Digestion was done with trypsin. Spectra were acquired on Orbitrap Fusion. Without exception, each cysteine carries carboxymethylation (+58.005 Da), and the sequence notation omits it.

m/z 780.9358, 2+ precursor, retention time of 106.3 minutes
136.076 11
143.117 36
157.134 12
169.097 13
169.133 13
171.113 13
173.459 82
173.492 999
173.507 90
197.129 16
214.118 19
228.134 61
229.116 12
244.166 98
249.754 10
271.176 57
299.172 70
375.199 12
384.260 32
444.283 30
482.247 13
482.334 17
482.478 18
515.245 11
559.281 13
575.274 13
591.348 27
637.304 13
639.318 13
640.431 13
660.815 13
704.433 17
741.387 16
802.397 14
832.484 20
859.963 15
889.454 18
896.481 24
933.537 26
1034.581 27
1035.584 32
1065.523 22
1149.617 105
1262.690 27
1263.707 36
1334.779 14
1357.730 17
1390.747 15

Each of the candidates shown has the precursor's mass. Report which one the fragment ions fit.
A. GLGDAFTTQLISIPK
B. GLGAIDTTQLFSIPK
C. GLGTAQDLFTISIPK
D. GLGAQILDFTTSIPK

GLGAIDTTQLFSIPK, choice B.

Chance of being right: 99%
Peak assignments: 244.166 = y2, 444.283 = y4, 591.348 = y5, 704.433 = y6, 832.484 = y7, 933.537 = y8, 1034.581 = y9, 1149.617 = y10, 1262.690 = y11, 1390.747 = y13, 171.113 = b2, 228.134 = b3, 299.172 = b4, 143.117 = a2, 271.176 = a4, 1035.584 = y9 isotope